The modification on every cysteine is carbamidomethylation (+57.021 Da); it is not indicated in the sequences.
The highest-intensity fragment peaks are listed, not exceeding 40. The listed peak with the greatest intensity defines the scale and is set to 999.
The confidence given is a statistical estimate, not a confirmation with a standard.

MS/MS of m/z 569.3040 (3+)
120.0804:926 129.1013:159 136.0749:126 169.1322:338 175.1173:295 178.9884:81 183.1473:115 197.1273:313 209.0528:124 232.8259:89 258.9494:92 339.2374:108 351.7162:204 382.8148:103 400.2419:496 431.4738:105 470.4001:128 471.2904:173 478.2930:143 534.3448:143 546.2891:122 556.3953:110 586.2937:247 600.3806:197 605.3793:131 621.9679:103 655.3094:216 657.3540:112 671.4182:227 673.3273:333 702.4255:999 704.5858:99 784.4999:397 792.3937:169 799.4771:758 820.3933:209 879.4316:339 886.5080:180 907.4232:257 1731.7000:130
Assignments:
y6	702.43
immonium F	120.08
y7	799.48
y7^2	400.24
a8	879.43
b6	673.33
y1	175.12
b8	907.42
b5	586.29
b6-18	655.31
b7	820.39
y6^2	351.72
y8	886.51
a7	792.39
y4	534.34
y5	605.38
Leading candidate: RTAQESFSPPAFIVR, firm
Mods: none | Mass error: -2.7 ppm | Explained intensity: 62% | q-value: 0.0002 | Protein's organism: Nitrospira moscoviensis | Residues the ladder does not order: R1-E5, F12-V14

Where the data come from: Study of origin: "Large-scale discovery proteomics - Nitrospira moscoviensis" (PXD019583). Origin (species): Nitrospira moscoviensis. Recorded for this sample: run type: fraction series; strain: M-1; genome: NZ_CP011801.1; material: cells; medium: NOB mineral salts medium with nitrite; setting: membrane bioreactor, steady state; extract: soluble protein fraction, high pH reversed-phase fractionated; fraction: high pH fraction 7. Digested with trypsin. Instrument for these spectra: Q Exactive.